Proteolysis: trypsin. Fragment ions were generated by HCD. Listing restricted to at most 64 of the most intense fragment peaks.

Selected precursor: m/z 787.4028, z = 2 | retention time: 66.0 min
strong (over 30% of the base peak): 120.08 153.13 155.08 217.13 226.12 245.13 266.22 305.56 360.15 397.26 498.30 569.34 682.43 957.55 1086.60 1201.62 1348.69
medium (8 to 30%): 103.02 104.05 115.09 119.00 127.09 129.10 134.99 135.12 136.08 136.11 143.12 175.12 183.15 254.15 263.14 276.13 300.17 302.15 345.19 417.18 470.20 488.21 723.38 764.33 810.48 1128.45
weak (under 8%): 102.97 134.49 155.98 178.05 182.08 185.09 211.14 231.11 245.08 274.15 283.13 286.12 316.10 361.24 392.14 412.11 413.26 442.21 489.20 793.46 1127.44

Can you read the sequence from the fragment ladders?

Precursor at m/z 787.4028 and 2+, hence neutral mass 1572.791 Da.

We read the y series from the C-terminus, starting from water plus a proton (19.018):
y1 153.13: +134.11 = K(+6.02)
y2 266.22: +113.09 = L/I
y3 397.26: +131.04 = M
y4 498.30: +101.04 = T
y5 569.34: +71.04 = A
y6 682.43: +113.09 = L/I
y7 810.48: +128.05 = Q
y8 957.55: +147.07 = F
y9 1086.60: +129.05 = E
y10 1201.62: +115.02 = D
y11 1348.69: +147.07 = F
From: last y ion; to: whole peptide (MH+); difference: 225.11 = maybe P + Q; order not shown

Reading from the N-terminal end, the b series starts at a proton (1.007):
b 226.12: +225.11 = maybe P + Q; order not shown
b 488.21: +262.09 = maybe D + F, or M + M; order not shown
b 764.33: +276.12 = maybe E + F; order not shown

These singly charged ions give only part of the sequence: <gap 225.11>FDEFQLATMLK(+6.02). Each L may be isoleucine.

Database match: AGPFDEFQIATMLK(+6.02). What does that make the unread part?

AGP accounts for the 225.11 gap (calc. 225.111).
Its calculated mass is 1572.795 Da, and the precursor gives 1572.791.

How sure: 0.99
Matched peaks: 104.05 is M immonium; 120.08 is F immonium; 127.09 is int(GP-CO); 135.12 is y_1-H2O; 136.11 is y_1-NH3; 153.13 is y_1; 155.08 is int(GP); 217.13 is int(PF-CO); 226.12 is b_3; 245.08 is int(DE); 245.13 is int(PF); 266.22 is y_2; 276.13 is int(FQ); 302.15 is int(GPF); 360.15 is int(PFD); 392.14 is int(FDE); 397.26 is y_3; 417.18 is int(GPFD); 470.20 is b_5-H2O; 488.21 is b_5; 489.20 is int(PFDE); 498.30 is y_4; 569.34 is y_5; 682.43 is y_6; 723.38 is y_12++; 764.33 is b_7; 793.46 is y_7-NH3; 810.48 is y_7; 957.55 is y_8; 1086.60 is y_9; 1201.62 is y_10; 1348.69 is y_11